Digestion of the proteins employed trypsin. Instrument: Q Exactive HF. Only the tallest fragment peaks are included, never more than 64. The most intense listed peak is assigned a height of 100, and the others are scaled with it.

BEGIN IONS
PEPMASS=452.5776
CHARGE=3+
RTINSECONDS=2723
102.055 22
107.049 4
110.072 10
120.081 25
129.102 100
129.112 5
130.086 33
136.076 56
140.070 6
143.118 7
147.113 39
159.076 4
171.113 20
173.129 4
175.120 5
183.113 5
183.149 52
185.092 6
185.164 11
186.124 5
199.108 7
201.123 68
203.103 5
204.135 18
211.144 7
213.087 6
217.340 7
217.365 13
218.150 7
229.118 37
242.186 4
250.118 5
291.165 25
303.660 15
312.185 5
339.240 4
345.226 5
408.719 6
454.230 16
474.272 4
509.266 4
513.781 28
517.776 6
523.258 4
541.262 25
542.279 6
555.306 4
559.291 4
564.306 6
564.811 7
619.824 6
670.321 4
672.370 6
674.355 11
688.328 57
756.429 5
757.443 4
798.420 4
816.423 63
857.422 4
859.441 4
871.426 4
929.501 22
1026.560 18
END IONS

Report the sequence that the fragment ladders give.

Charge 3+ and m/z 452.5776 put the neutral mass of the precursor at 1354.711 Da.

y series (read from the C-terminus; start 19.018, water plus a proton):
y1 147.113: +128.095 = K
y2 204.135: +57.022 = G
y3 291.165: +87.030 = S
y4 454.230: +163.065 = Y
y5 541.262: +87.032 = S
y6 688.328: +147.066 = F
y7 816.423: +128.095 = K
y8 929.501: +113.078 = L/I
y9 1026.560: +97.059 = P
Mass difference, last y ion to MH+: 329.16 = a gap of unknown composition

What the steps support is (329.16 Da)PLKFSYSGK; they leave the rest open. L is written for L/I.

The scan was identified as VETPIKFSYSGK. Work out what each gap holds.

The gap of 329.16 is VET, calculated 329.159.
Its calculated mass is 1354.713 Da, and the precursor gives 1354.711.

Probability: 0.99
Peak labels: y1 = 147.113; y2 = 204.135; y3 = 291.165; y4 = 454.230; y5 = 541.262; y6 = 688.328; y7 = 816.423; y7^2 = 408.719; y8 = 929.501; y9 = 1026.560; y9^2 = 513.781; y10^2 = 564.306; b2 = 229.118; y1-H2O = 129.102; y1-NH3 = 130.086; y2-H2O = 186.124; y5-H2O = 523.258; y6-H2O = 670.321; y7-H2O = 798.420; y10-H2O^2 = 555.306; y11-H2O^2 = 619.824; a2 = 201.123; internal TP-CO = 171.113; internal PI-CO = 183.149; internal TP = 199.108; internal PI = 211.144; internal IK = 242.186; internal PIK = 339.240; Imm-E = 102.055; Imm-F = 120.081; Imm-Y = 136.076; y10^2+i = 564.811